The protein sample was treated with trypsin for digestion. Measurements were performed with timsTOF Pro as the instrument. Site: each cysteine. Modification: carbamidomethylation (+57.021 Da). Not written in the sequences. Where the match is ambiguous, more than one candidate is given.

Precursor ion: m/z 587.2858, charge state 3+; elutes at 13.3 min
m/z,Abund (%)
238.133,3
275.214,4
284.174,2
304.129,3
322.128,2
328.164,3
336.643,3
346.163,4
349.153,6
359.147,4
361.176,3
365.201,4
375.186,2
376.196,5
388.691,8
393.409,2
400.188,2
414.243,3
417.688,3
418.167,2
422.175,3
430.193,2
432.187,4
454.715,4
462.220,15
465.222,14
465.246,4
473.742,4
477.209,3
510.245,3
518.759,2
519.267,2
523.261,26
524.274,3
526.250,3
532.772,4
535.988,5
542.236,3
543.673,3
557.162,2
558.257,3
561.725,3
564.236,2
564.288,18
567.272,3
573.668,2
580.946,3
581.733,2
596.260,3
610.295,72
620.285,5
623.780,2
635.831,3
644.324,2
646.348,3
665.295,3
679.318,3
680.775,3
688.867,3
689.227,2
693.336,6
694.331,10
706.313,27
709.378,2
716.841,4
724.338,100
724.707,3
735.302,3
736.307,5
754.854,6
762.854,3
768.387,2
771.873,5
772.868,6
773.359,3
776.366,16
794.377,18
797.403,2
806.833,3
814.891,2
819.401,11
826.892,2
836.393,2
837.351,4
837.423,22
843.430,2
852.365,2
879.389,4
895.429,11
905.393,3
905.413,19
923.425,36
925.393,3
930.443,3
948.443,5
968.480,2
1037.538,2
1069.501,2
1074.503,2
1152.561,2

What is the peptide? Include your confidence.
AQQHVETEINSFNSR (very high)

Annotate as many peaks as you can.
- 724.34: y6
- 610.30: y5
- 923.43: b8
- 706.31: y6-H2O
- 523.26: y4
- 837.42: y7
- 905.41: b8-H2O
- 794.38: b7
- 564.29: b5
- 776.37: b7-H2O
- 462.22: b8²⁺
- 465.22: b4
- 895.43: a8
- 819.40: y7-H2O
- 388.69: b7-H2O²⁺
- 693.34: b6
- 349.15: int NSF
- 376.20: y3
- 948.44: y8-H2O
- 771.87: y13-H2O²⁺
- 716.84: y12²⁺
- 328.16: b3
- 567.27: b10-NH3²⁺
- 510.25: b9-NH3²⁺
- 518.76: b9²⁺
- 836.39: y14-NH3²⁺

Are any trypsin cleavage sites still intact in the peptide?
It has none.